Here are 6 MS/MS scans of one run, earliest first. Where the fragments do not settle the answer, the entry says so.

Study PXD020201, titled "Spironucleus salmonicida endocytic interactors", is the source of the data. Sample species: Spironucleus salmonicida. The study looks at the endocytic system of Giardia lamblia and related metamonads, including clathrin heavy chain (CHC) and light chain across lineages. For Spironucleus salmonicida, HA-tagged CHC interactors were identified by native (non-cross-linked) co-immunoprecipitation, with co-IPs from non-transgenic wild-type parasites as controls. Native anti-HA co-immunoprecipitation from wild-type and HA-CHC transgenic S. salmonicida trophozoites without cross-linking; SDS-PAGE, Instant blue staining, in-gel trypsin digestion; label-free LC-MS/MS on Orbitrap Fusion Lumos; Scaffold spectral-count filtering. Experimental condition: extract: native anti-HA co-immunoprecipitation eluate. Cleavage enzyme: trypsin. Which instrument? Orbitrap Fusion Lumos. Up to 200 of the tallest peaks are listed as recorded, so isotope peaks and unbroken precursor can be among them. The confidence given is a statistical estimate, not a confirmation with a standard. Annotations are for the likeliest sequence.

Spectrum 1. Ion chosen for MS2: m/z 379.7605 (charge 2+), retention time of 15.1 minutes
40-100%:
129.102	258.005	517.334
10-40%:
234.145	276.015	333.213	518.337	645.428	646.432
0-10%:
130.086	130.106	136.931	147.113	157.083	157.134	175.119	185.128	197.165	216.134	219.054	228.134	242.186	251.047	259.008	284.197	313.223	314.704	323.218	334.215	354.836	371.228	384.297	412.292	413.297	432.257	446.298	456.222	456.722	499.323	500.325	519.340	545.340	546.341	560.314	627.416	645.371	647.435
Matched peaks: 147.113 is y1, 234.145 is y2, 333.213 is y3, 446.298 is y4, 517.334 is y5, 645.428 is y6, 323.218 is y6^2+, 242.186 is b2, 313.223 is b3, 129.102 is y1-18, 130.086 is y1-17, 216.134 is y2-18, 499.323 is y5-18, 627.416 is y6-18, 314.704 is y6-17^2+, 157.134 is internal AI-28, 185.128 is internal AI, 284.197 is internal AIV, 371.228 is internal AIVS, 412.292 is internal KAIV, 130.106 is y1-18 isotope, 334.215 is y3 isotope, 413.297 is internal KAIV isotope, 500.325 is y5-18 isotope, 518.337 is y5 isotope, 519.340 is y5 2nd isotope, 646.432 is y6 isotope, 647.435 is y6 2nd isotope
Sequence: IKAIVSK
Estimated probability: 99%
Modifications: none; Error: +0.4 ppm

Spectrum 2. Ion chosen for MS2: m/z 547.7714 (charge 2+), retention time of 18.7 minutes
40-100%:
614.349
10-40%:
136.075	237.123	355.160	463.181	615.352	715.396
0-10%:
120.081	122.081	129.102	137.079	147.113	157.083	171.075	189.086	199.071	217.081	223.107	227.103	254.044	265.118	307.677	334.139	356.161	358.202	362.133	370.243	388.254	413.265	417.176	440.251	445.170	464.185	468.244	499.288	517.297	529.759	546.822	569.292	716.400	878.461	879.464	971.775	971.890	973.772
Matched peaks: 147.113 is y1, 388.254 is y3, 517.297 is y4, 614.349 is y5, 307.677 is y5^2+, 715.396 is y6, 358.202 is y6^2+, 878.461 is y7, 217.081 is b2, 129.102 is y1-18, 370.243 is y3-18, 499.288 is y4-18, 199.071 is b2-18, 362.133 is b3-18, 463.181 is b4-18, 189.086 is a2, 227.103 is internal PE, 237.123 is internal YT-28, 265.118 is internal YT, 355.160 is internal PEQ, 468.244 is internal PEQL, 136.075 is immonium Y, 137.079 is immonium Y isotope, 356.161 is internal PEQ isotope, 464.185 is b4-18 isotope, 615.352 is y5 isotope, 716.400 is y6 isotope, 879.464 is y7 isotope
Sequence: ESYTPEQLK
Estimated probability: 99%
Modifications: none; Error: -0.8 ppm

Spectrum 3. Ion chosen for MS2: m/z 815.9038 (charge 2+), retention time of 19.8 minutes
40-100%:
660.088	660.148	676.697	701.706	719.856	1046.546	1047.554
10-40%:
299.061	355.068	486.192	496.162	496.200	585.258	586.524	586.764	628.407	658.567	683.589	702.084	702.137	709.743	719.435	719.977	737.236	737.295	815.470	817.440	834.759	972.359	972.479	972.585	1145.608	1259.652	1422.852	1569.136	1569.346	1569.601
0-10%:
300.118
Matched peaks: 1046.546 is y9, 1145.608 is y10, 1259.652 is y11, 486.192 is b4, 585.258 is b5, 1047.554 is y9 isotope
Sequence: NEQNVTQSNDQLLK
Estimated probability: 60%

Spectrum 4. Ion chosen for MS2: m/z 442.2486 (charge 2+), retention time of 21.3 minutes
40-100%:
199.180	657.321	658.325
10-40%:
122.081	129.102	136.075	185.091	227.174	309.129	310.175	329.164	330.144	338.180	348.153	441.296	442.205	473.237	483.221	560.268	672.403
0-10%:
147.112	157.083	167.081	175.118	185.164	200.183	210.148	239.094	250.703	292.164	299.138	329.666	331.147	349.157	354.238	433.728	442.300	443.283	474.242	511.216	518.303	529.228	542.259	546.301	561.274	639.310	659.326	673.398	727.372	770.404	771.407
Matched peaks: 147.112 is y1, 310.175 is y2, 473.237 is y3, 560.268 is y4, 657.321 is y5, 329.164 is y5^2+, 770.404 is y6, 227.174 is b2, 129.102 is y1-18, 292.164 is y2-18, 542.259 is y4-18, 639.310 is y5-18, 199.180 is a2, 167.081 is internal PS-18, 185.091 is internal PS, 330.144 is internal PSY-18, 348.153 is internal PSY, 511.216 is internal PSYY, 136.075 is immonium Y, 200.183 is a2 isotope, 329.666 is y5^2+ isotope, 331.147 is internal PSY-18 isotope, 349.157 is internal PSY isotope, 474.242 is y3 isotope, 561.274 is y4 isotope, 658.325 is y5 isotope, 659.326 is y5 2nd isotope, 771.407 is y6 isotope
Sequence: ILPSYYK
Estimated probability: 99%
Modifications: none; Error: -2.8 ppm

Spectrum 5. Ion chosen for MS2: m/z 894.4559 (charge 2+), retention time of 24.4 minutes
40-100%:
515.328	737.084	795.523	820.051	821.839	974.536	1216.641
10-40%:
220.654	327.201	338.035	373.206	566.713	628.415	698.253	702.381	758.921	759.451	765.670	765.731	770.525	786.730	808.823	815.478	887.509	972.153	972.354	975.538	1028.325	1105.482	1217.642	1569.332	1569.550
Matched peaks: 515.328 is y4, 628.415 is y5, 759.451 is y6, 887.509 is y7, 974.536 is y8, 1216.641 is y10, 975.538 is y8 isotope, 1217.642 is y10 isotope
Sequence: ISQNENQSQMIQVIR
Estimated probability: 90%
Modifications: none; Error: -1.3 ppm

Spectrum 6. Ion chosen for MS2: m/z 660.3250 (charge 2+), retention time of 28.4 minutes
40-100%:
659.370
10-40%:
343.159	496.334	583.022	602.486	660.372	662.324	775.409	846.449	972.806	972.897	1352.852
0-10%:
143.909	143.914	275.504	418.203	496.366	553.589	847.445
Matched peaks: 418.203 is y4, 662.324 is y6, 775.409 is y7, 846.449 is y8, 343.159 is b3, 847.445 is y8 isotope
Sequence: LNDMALMIGGER
Estimated probability: 90%
Modifications: none; Error: -1.4 ppm